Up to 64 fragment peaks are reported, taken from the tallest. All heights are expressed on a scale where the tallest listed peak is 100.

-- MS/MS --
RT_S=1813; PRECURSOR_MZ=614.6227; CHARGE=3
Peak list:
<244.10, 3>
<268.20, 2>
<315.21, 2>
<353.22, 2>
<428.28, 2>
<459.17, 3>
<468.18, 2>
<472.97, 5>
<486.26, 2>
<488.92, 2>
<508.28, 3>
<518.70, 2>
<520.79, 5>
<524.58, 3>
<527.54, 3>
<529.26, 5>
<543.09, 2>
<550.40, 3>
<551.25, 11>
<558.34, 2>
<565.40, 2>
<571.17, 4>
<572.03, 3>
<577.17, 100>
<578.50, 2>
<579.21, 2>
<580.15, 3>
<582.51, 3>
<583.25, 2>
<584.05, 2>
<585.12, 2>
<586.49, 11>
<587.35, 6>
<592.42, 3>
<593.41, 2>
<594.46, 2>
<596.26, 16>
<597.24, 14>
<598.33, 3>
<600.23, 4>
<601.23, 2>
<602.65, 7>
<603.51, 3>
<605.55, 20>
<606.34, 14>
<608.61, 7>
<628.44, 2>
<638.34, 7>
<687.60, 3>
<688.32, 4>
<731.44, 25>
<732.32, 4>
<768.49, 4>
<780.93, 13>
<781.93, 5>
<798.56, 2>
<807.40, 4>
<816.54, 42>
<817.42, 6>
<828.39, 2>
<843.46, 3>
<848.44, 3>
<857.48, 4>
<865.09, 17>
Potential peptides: {"LPAVSVGLEEC[Carbamidomethyl]NHEC[Carbamidomethyl]K": "99%"}
Theoretical neutral mass: 1840.8448 Da
Share of listed intensity explained: 47%
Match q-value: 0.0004
Neutral mass: 1840.846 Da
Explained peaks:
y15+++ 577.17
a7 596.26
y12++ 731.44
y13++ 780.93
y14++ 816.54
y15++ 865.09

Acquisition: Fragment spectra were generated by CID and measured on Orbitrap Fusion ETD. MS2 resolution: low (0.5 m/z tolerance). These are synthetic peptides, not a digest.